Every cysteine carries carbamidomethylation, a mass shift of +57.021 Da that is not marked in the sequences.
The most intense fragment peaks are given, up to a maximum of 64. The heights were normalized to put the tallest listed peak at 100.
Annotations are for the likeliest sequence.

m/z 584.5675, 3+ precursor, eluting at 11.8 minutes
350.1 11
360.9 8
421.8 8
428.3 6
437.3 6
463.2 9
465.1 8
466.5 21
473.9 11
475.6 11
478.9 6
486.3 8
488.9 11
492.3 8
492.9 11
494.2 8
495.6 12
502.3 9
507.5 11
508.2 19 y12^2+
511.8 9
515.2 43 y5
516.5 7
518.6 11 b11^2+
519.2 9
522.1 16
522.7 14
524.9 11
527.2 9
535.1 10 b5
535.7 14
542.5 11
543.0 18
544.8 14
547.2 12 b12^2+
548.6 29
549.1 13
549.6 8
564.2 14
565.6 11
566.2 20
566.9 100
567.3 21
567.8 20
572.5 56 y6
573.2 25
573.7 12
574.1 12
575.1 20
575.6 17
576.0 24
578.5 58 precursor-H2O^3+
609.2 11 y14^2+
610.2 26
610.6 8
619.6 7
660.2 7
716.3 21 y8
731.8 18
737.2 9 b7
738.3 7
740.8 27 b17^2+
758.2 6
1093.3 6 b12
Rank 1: SGCTEDSGGGQGSGGGEPR
Assignment confidence: very likely, 90%
Close rivals: nothing close
PTMs: only the fixed ones; Molecular formula: C64H102N24O32S; Precursor mass error: -0.3 ppm; Intensity explained: 28%; Bonds covered: 7 of 18; Protein's organism: Mus musculus; Stretches of unproven order: S1-E5, D6-S7, G8-Q11, G15-E17, P18-R19

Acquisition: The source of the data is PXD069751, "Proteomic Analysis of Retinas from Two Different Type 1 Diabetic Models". The sample was sourced from Mus musculus. Sample conditions: material: retina. Digested with trypsin. Which instrument and fragmentation? Orbitrap Eclipse and CID. The fragment scans are low resolution (about ±0.5 m/z).